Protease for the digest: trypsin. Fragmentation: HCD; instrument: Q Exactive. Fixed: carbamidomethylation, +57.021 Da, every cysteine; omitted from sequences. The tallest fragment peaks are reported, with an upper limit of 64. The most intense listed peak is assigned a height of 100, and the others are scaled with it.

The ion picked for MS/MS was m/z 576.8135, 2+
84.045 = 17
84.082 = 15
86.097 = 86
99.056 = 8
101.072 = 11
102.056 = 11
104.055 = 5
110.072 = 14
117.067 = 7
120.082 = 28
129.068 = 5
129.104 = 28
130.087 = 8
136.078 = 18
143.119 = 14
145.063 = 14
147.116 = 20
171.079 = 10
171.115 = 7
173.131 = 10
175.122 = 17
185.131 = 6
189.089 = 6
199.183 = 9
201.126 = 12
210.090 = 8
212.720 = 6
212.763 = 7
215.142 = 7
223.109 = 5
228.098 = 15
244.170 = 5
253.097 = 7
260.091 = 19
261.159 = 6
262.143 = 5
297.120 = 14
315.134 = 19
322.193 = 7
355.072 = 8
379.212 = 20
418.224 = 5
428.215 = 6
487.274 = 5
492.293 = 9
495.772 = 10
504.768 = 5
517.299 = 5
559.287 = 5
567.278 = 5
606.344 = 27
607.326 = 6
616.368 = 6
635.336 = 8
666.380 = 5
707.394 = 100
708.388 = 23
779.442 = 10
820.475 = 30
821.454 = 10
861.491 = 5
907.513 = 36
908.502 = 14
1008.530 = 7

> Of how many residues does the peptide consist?
Number of residues: 11.

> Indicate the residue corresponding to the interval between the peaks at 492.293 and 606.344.
Gap of 114.051 observed, consistent with residue mass 114.043 for asparagine (N).

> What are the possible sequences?
GSTSITNLGFR, high

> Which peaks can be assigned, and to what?
  175.122 y1 +R
  322.193 y2 +F
  379.212 y3 +G
  492.293 y4 +L
  606.344 y5 +N
  707.394 y6 +T
  820.475 y7 +I
  907.513 y8 +S
  145.063 b2 +GS
  495.772 y9-H2O++
  228.098 b3-H2O
  315.134 b4-H2O
  428.215 b5-H2O
  117.067 a2
  143.119 int LG-CO
  171.079 int ST-H2O
  171.115 int LG
  173.131 int SI-CO
  189.089 int ST
  201.126 int SI
  215.142 int IT
  86.097 imm. L/I
  120.082 imm. F

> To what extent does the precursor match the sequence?
With a calculated m/z of 576.8040, the error comes to +16.4 ppm.

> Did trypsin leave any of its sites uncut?
No missed sites.

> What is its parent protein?
Protein FAM3C (FAM3C, Q92520), residues 169 to 179.

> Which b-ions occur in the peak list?
b2.